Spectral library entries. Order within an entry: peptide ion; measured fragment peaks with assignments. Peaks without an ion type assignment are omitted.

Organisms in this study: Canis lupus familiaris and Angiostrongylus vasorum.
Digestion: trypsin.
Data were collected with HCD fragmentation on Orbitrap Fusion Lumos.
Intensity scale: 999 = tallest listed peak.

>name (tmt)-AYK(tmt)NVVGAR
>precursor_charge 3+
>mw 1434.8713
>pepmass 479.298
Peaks
• 136.0754 ... 122 Y immonium
• 158.0918 ... 212 y1-NH3
• 175.1183 ... 999 y1
• 230.1694 ... 833 intact tag
• 286.1501 ... 196 y3-NH3
• 301.2058 ... 236 b1
• 402.2451 ... 179 y4
• 411.2663 ... 318 b3(2+)
• 468.2889 ... 804 b4(2+)
• 473.6230 ... 132 precursor-NH3(3+)
• 517.8224 ... 783 b5(2+)
• 567.3574 ... 187 b6(2+)
• 568.3426 ... 318 y8(2+)
• 595.8673 ... 499 b7(2+)
END
Probability correct: 0.99

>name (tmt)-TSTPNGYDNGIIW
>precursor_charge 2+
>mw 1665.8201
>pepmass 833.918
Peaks
• 136.0754 ... 281 Y immonium
• 159.0915 ... 480 W immonium
• 172.0713 ... 186 internal-NG
• 205.0969 ... 412 y1
• 212.1025 ... 140 internal-PN
• 230.1700 ... 590 intact tag
• 285.1557 ... 121 internal-NGI
• 287.0979 ... 203 internal-DNG
• 318.1808 ... 311 y2
• 418.2490 ... 245 b2
• 491.3024 ... 145 a3
• 501.2881 ... 134 b3-H2O
• 519.2979 ... 999 b3
• 730.3928 ... 366 b5
• 787.4146 ... 539 b6
• 922.4849 ... 189 a7
• 950.4780 ... 323 b7
• 1065.5054 ... 617 b8
• 1179.5502 ... 180 b9
• 1218.5624 ... 178 b10-H2O
• 1236.5690 ... 970 b10
END
Probability correct: 0.99

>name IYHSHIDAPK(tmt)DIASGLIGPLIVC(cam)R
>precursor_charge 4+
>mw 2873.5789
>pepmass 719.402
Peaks
• 155.0812 ... 180 internal-GP
• 175.1185 ... 185 y1
• 183.1489 ... 151 internal-PL-CO
• 211.1438 ... 159 internal-PL
• 225.0981 ... 98 internal-HS
• 230.1697 ... 220 intact tag
• 318.1229 ... 121 y2-NH3
• 379.2231 ... 143 y6(2+)
• 414.2134 ... 162 b3
• 434.2175 ... 277 y3
• 502.9355 ... 310 b11(3+)
• 547.3019 ... 438 y4
• 564.3093 ... 113 b13(3+)
• 638.3045 ... 126 b5
• 660.3865 ... 262 y5
• 753.8986 ... 300 b11(2+)
• 757.4390 ... 722 y6
• 810.4420 ... 173 b12(2+)
• 814.4602 ... 999 y7
• 845.9587 ... 165 b13(2+)
• 866.4171 ... 112 b7
• 889.4742 ... 96 b14(2+)
• 908.9808 ... 172 b15-H2O(2+)
• 917.9863 ... 360 b15(2+)
• 927.5439 ... 173 y8
• 974.5289 ... 312 b16(2+)
END
Probability correct: 0.99